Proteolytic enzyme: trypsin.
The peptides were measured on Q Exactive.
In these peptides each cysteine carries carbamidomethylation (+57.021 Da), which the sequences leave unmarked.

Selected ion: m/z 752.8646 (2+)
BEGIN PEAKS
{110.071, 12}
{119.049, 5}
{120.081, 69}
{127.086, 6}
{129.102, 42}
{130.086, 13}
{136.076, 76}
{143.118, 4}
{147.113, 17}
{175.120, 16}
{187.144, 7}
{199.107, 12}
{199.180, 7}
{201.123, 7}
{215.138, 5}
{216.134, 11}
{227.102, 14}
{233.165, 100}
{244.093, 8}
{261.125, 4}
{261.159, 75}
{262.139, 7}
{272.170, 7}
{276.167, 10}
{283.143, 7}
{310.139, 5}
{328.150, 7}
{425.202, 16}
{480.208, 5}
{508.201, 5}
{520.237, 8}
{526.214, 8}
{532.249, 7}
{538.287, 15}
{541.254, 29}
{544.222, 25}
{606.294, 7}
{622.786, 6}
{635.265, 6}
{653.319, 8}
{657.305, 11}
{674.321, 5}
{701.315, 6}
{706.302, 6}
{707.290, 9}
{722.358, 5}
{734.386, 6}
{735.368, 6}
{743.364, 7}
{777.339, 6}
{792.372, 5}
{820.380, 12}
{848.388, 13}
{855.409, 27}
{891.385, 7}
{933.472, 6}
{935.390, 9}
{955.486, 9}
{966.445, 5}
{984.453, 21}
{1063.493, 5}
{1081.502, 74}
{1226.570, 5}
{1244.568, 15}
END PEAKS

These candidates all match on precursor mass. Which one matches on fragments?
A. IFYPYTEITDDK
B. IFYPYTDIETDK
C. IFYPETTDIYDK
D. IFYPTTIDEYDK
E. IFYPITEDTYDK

Answer: C
Matched b and y ions: 8 for A, 8 for B, 12 for C, 9 for D and 9 for E.

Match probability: 99%
Fragment matches: 120.081 Imm-F, 129.102 y1-18, 130.086 y1-17, 136.076 Imm-Y, 147.113 y1, 199.107 int(PE-28), 227.102 int(PE), 233.165 a2, 261.125 int(YP), 261.159 b2, 262.139 y2, 310.139 int(PET-18), 328.150 int(PET), 425.202 y3, 532.249 y9-18^2, 538.287 y4, 541.254 y9^2, 544.222 int(PETTD), 622.786 y10^2, 653.319 y5, 657.305 int(PETTDI), 855.409 y7, 966.445 y8-18, 984.453 y8, 1063.493 y9-18, 1081.502 y9, 1244.568 y10